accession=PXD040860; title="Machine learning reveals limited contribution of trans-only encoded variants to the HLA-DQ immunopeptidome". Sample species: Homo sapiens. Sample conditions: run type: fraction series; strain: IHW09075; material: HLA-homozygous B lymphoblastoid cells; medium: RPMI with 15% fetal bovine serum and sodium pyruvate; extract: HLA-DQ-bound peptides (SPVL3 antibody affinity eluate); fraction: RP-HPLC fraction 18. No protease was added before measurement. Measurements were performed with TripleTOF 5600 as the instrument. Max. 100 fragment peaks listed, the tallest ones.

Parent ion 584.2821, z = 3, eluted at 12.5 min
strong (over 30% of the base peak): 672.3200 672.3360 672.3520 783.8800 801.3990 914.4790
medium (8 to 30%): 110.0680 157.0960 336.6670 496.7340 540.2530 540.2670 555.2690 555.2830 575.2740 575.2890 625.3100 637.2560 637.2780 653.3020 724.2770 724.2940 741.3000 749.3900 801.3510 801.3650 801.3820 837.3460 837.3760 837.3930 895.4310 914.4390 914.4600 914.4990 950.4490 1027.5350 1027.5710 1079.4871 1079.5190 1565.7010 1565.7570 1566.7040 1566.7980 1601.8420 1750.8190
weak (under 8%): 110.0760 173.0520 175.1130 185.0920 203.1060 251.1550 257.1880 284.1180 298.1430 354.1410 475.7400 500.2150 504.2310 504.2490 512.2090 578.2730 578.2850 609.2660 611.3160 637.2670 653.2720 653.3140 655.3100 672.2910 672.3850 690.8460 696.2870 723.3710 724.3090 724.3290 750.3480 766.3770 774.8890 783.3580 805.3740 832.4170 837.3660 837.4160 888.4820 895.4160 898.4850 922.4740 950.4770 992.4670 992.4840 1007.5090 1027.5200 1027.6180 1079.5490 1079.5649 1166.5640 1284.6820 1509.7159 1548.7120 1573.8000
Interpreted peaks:
157.0960 a2+
175.1130 y1+
185.0920 b2+
298.1430 int. EPA
336.6670 y6++
354.1410 int. SEH
475.7400 b9++
504.2490 y4+
540.2530 b10++
555.2690 y15+++
575.2740 y5+
578.2730 p-H2O+++
637.2560 int. PGESEH
655.3100 y6-NH3+
672.3360 y6+
690.8460 y12++
696.2870 a7+
724.2940 b7+
724.3290 b14++
774.8890 y14-H2O++
783.3580 y7-H2O+
783.8800 y14++
801.3820 y7+
832.4170 y15++
837.3760 b8+
914.4600 y8+
922.4740 a9+
950.4490 b9+
1027.5350 y9+
1079.4871 b10+
1509.7159 y13+
1548.7120 y14-H2O+
1566.7040 y14+
1750.8190 p+
Call: SPGESEHLLEPAEAER
Chance of being right: 0.99
Other possibilities: nothing close
Elemental formula: C73H115N21O29 | Share of listed intensity explained: 40% | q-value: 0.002 | Observed mass: 1749.824 Da | Order not fixed by the main ion series: S5-H7, E13-A14